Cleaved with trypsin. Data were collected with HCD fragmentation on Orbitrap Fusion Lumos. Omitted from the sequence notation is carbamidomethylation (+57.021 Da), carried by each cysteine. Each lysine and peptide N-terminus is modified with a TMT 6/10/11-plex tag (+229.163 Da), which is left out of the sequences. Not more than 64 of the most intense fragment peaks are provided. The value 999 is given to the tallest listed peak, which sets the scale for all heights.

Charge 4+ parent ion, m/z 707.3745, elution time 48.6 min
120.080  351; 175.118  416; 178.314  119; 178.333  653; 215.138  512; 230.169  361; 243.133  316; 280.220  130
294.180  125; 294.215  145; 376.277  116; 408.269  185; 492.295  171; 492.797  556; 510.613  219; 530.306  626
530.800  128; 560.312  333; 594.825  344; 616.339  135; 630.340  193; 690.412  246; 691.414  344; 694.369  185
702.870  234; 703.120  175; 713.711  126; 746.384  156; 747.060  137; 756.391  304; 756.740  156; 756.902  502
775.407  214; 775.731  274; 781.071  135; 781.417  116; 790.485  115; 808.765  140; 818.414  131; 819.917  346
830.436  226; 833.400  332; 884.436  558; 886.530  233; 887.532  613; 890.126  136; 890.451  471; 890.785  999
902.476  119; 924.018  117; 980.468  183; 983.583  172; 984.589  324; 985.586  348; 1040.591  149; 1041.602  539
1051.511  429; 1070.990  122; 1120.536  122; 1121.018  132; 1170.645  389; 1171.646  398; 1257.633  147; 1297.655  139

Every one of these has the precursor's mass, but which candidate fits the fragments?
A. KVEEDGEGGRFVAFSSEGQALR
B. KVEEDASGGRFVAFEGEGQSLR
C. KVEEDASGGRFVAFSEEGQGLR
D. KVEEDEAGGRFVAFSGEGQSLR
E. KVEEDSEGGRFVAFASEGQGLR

Answer: D
Tally of matched b and y ions: 7 for A, 12 for B, 7 for C, 21 for D and 9 for E.

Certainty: 99%
Marked peaks:
120.080,Imm-F
175.118,y(1)
230.169,tag ion
294.215,b(1)^2+
408.269,b(3)^2+
510.613,b(10)^3+
530.306,b(5)^2+
560.312,y(5)
594.825,b(6)^2+
616.339,b(13)^3+
630.340,b(7)^2+
694.369,b(15)^3+
702.870,precursor-H2O^4+
703.120,precursor-NH3^4+
746.384,y(7)
756.391,b(17)^3+
756.902,b(10)-NH3^2+
775.407,b(18)^3+
819.917,y(16)^2+
830.436,b(11)-NH3^2+
833.400,y(8)
884.436,y(17)^2+
980.468,y(9)
1041.602,b(5)-H2O
1051.511,y(10)
1070.990,y(20)^2+
1120.536,y(21)^2+
1170.645,b(6)-H2O
1171.646,b(6)-H2O M+1
1297.655,y(12)